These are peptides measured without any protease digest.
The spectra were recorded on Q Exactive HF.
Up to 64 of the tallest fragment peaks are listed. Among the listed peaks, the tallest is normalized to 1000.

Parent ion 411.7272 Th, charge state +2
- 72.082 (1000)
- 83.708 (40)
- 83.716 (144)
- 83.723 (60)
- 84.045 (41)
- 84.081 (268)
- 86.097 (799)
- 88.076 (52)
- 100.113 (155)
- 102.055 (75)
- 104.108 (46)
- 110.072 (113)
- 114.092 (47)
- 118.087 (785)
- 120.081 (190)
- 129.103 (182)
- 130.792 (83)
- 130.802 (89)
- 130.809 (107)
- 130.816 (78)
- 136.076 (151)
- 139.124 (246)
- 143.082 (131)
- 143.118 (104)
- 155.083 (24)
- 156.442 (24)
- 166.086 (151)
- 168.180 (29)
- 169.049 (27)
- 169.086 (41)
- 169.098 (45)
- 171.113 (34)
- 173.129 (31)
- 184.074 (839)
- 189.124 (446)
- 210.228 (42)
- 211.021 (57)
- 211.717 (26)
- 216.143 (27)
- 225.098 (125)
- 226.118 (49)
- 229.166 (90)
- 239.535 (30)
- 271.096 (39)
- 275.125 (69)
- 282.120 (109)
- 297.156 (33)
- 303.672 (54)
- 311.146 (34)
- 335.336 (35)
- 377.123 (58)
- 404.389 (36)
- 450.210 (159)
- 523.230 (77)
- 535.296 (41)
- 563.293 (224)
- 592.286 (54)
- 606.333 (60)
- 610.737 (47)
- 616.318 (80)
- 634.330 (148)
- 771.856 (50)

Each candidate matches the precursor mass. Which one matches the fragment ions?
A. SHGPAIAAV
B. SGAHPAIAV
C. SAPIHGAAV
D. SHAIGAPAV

Choose A, SHGPAIAAV. Matched b and y ions by option: 7 for A, 4 for B, 4 for C and 4 for D.

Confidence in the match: near certain
Ions assigned: y1 +V 118.087; y2 +A 189.124; b2 +SH 225.098; b3 +G 282.120; b5 +PA 450.210; b6 +I 563.293; b7 +A 634.330; y2-H2O 171.113; b7-H2O 616.318; a6 535.296; a7 606.333; int(AA) 143.082; int(GP) 155.083; int(PA) 169.098; int(GPA) 226.118; imm(V) 72.082; imm(L/I) 86.097; imm(H) 110.072